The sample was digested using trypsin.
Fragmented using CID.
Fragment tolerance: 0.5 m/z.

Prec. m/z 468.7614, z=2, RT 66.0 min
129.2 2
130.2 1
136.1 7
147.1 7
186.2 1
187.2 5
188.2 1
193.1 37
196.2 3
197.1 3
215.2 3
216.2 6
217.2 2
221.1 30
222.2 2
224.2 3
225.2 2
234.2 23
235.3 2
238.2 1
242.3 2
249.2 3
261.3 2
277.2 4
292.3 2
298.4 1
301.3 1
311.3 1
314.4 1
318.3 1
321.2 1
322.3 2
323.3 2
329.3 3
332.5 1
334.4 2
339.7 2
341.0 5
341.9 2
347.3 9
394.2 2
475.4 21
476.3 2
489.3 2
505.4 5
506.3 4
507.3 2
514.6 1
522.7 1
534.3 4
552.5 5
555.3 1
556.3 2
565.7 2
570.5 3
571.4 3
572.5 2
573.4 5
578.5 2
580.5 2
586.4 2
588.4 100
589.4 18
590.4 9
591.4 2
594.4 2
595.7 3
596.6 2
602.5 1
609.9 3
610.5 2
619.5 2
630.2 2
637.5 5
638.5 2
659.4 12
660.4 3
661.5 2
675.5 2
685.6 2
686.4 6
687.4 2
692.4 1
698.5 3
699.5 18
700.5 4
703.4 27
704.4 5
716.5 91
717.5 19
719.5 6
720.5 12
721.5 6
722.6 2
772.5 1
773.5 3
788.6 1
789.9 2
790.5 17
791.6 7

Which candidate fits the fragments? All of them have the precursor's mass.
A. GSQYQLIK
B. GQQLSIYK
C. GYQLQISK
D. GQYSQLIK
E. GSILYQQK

(C)

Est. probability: 99%
Assignments: 129.2 = y1-H2O+, 136.1 = imm(Y), 147.1 = y1+, 193.1 = a2+, 216.2 = y2-H2O+, 221.1 = b2+, 234.2 = y2+, 329.3 = y3-H2O+, 347.3 = y3+, 475.4 = y4+, 476.3 = y4+ M+1, 570.5 = y5-H2O+, 573.4 = b5-NH3+, 588.4 = y5+, 589.4 = y5+ M+1, 590.4 = b5+, 591.4 = b5+ M+1, 686.4 = b6-NH3+, 687.4 = b6-NH3+ M+1, 698.5 = y6-H2O+, 699.5 = y6-NH3+, 700.5 = y6-NH3+ M+1, 703.4 = b6+, 704.4 = b6+ M+1, 716.5 = y6+, 717.5 = y6+ M+1, 773.5 = b7-NH3+, 790.5 = b7+, 791.6 = b7+ M+1